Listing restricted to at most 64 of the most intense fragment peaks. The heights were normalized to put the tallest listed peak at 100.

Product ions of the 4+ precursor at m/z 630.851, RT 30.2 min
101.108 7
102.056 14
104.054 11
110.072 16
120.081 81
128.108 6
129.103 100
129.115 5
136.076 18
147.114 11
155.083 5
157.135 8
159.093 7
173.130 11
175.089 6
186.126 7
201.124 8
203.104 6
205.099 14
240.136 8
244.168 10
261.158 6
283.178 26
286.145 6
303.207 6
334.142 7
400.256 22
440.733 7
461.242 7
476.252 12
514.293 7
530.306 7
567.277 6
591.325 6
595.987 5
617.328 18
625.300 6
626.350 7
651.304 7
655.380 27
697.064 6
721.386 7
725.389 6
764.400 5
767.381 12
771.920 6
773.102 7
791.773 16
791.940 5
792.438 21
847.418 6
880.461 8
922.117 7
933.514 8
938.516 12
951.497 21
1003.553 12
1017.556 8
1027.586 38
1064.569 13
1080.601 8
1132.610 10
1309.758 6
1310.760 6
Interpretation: FGEVLVHGVAAMPGKPSLLGVAEGGK
Estimated probability: 90%
Mods: none | Molecular formula: C114H186N30O32S | Calculated mass: 2519.3570 Da | Explained intensity: 56% | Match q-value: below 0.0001 | Precursor neutral mass: 2519.375 Da | Order not shown by the fragments: V4-V9, P13-K15, P16-L19, G20-V21, A22-E23
Fragment annotation: y1-H2O 129.103; imm F 120.081; y11 1027.586; y14^2 655.380; internal-PGK 283.178; y7 617.328; imm H 110.072; y25^3 791.773; imm E 102.056; b2 205.099; b9 938.516; imm M 104.054; y1 147.114; b11 1080.601; b3 334.142; imm K 101.108; p-H2O^4 626.350; y2-H2O 186.126; y11^2 514.293; y5 461.242; y3 261.158; y14 M+1 1310.760; y14 1309.758; y17^2 791.940

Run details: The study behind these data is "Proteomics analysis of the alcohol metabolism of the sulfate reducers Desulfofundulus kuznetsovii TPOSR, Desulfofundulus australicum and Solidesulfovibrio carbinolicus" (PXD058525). Conditions of this sample: material: cells; genotype: wild type; treatment: electron donor: ethanol; dose: 20 mM; medium: sulfate basal medium with cobalt and vitamin B12; time: mid-exponential phase. The digest was prepared with trypsin. Fragment spectra were generated by HCD and measured on Orbitrap Exploris 480.